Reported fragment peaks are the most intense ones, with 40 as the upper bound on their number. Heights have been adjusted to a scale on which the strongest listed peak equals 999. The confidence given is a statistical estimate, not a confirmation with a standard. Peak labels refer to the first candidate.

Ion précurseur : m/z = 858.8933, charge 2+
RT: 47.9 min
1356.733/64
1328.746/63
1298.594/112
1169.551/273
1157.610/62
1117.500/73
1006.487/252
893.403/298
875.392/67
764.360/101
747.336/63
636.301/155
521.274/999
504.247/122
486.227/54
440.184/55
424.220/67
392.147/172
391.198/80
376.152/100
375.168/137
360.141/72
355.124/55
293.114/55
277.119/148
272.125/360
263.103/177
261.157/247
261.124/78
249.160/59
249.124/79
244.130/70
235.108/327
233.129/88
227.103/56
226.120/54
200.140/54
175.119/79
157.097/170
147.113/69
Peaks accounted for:
- 147.113: y1+
- 261.157: y2+
- 424.220: y3+
- 521.274: y4+
- 636.301: y5+
- 764.360: y6+
- 893.403: y7+
- 1006.487: y8+
- 1169.551: y9+
- 1298.594: y10+
- 157.097: b2+
- 272.125: b3+
- 504.247: y4-NH3+
- 747.336: y6-NH3+
- 875.392: y7-H2O+
- 244.130: a3+
- 233.129: int PY-CO
- 235.108: int DF-CO
- 249.124: int FE-CO
- 261.124: int PY
- 263.103: int DF
- 277.119: int FE
- 293.114: int EY
- 375.168: int PYN
- 376.152: int DPY
- 392.147: int DFE
- 440.184: int FEY
Candidate sequences:
  GVDFEYIEQDPYNK - 99%
Calculated mass: 1715.7679 Da
Precursor mass error: +2.4 ppm
Intensity explained: 85%
Backbone bonds with an ion: 12 of 13
Measured neutral mass: 1715.772 Da
Stretches of unproven order: G1-V2

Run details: Sample conditions: organism: Pseudodiploria clivosa; material: coral nubbin (tissue with skeleton). The digestion used trypsin. The peptides were measured on Orbitrap Fusion Lumos.